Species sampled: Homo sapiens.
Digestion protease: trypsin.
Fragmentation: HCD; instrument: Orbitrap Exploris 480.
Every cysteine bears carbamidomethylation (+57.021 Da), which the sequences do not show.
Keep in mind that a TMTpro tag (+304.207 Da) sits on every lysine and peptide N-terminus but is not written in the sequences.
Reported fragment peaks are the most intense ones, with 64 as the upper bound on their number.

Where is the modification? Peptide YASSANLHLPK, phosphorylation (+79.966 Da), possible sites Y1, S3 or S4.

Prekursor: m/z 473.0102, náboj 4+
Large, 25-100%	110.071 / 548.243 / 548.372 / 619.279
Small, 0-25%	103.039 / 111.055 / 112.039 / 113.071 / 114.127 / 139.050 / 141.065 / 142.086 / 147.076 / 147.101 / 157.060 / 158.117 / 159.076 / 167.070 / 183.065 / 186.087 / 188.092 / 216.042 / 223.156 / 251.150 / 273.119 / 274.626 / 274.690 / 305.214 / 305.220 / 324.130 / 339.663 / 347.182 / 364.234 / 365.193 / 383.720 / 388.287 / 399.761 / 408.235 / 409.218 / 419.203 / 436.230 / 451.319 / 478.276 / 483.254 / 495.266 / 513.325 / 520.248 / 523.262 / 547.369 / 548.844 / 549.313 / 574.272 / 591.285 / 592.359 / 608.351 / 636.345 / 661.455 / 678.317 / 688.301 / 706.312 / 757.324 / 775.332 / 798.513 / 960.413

The modified site is Y1, giving Y[Phospho]ASSANLHLPK. b1 at 548.243 and b2 at 619.279 can be explained by Y1 but not by S3. The observation of b1 at 548.243, b2 at 619.279 and b3 at 706.312 is consistent with Y1 and inconsistent with S4.

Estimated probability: 99%
Identified fragments: y1 at 451.319; y2 at 548.372; y2 2+ at 274.690; y3 at 661.455; y4 at 798.513; y4 2+ at 399.761; y6 2+ at 513.325; y7 2+ at 548.844; y8 2+ at 592.359; b1 at 548.243; b2 at 619.279; b3 at 706.312; b3-H2O at 688.301; b4-H2O at 775.332; b6-H2O at 960.413; a1 at 520.248; a2 at 591.285; a3 at 678.317; int. AS-H2O at 141.065; int. AS at 159.076; int. AN at 186.087; int. LH-CO at 223.156; int. LH at 251.150; int. SAN at 273.119; int. LHL at 364.234; int. NLH at 365.193; int. ANLH at 436.230; int. NLHL at 478.276; imm. H at 110.071; imm. Y(ph) at 216.042; cleaved tag at 305.214